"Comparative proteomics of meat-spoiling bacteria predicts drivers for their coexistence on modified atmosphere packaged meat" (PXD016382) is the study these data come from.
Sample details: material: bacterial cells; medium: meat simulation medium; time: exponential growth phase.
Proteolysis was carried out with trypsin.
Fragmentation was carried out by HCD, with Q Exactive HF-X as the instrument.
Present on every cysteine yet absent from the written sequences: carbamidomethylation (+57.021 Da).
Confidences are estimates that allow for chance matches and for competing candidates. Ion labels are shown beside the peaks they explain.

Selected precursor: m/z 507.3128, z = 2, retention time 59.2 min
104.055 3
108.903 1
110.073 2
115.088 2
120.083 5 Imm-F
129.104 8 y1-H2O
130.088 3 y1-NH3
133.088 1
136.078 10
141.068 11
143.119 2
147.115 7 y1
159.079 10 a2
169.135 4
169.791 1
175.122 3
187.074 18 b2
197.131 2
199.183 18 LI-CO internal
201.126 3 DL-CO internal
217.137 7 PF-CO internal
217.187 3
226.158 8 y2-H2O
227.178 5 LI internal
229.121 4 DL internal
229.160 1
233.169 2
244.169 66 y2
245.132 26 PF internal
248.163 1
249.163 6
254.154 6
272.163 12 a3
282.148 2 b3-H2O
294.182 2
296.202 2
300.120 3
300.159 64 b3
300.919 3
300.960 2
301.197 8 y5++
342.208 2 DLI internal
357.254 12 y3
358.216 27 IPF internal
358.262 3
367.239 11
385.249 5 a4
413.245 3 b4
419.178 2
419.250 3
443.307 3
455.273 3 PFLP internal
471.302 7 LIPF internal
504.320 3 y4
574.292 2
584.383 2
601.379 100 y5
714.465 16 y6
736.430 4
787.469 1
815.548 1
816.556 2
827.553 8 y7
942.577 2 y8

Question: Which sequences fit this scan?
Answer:
#1 ADLIPFLPK, probability 0.99

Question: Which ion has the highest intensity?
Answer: It is y5 at m/z 601.379: the last 5 residues (PFLPK), charge 1+.